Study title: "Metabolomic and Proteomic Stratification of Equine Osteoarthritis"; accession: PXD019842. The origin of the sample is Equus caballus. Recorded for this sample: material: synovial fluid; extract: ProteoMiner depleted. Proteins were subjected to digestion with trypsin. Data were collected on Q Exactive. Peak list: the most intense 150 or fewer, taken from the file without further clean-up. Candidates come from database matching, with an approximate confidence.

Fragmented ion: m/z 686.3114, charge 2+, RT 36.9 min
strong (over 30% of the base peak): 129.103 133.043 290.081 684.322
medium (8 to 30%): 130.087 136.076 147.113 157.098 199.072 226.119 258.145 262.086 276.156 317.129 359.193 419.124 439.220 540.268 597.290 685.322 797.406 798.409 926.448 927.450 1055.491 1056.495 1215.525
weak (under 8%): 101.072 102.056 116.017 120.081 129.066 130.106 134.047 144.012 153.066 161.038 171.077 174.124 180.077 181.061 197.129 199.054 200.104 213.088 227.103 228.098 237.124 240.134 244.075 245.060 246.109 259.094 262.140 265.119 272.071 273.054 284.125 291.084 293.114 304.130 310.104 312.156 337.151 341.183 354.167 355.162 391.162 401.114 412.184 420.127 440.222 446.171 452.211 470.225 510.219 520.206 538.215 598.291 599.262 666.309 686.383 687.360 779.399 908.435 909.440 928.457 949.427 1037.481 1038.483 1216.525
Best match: GVC(+57.02)EEISGTYEK (confidence 99%)
Formula: C57H90N14O23S; Precursor mass error: +4.3 ppm; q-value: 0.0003; Protein: Protein AMBP (AMBP, A0A5F5PEG5); Species: Equus caballus; Measured neutral mass: 1370.608 Da
Interpreted peaks:
102.056	E immonium
129.103	a2
130.087	y1-NH3
130.106	a2 iso1
133.043	C(cam) immonium
134.047	C(cam) immonium iso1
136.076	Y immonium
147.113	y1
157.098	b2
228.098	internal SGT-H2O
237.124	internal TY-CO
246.109	internal SGT
258.145	y2-H2O
259.094	internal EE
262.086	internal C(+57.02)E-CO
265.119	internal TY
272.071	internal C(+57.02)E-H2O
276.156	y2
290.081	internal C(+57.02)E
291.084	internal C(+57.02)E iso1
293.114	internal YE
317.129	b3
359.193	internal ISGT
401.114	internal C(+57.02)EE-H2O
419.124	internal C(+57.02)EE
420.127	internal C(+57.02)EE iso1
439.220	y3
440.222	y3 iso1
446.171	b4
540.268	y4
597.290	y5
598.291	y5 iso1
599.262	y10-H2O++
666.309	y6-H2O
684.322	y6
685.322	y6 iso1
779.399	y7-H2O
797.406	y7
798.409	y7 iso1
908.435	y8-H2O
909.440	y8-H2O iso1
926.448	y8
927.450	y8 iso1
928.457	y8 iso2
1037.481	y9-H2O
1038.483	y9-H2O iso1
1055.491	y9
1056.495	y9 iso1
1215.525	y10
1216.525	y10 iso1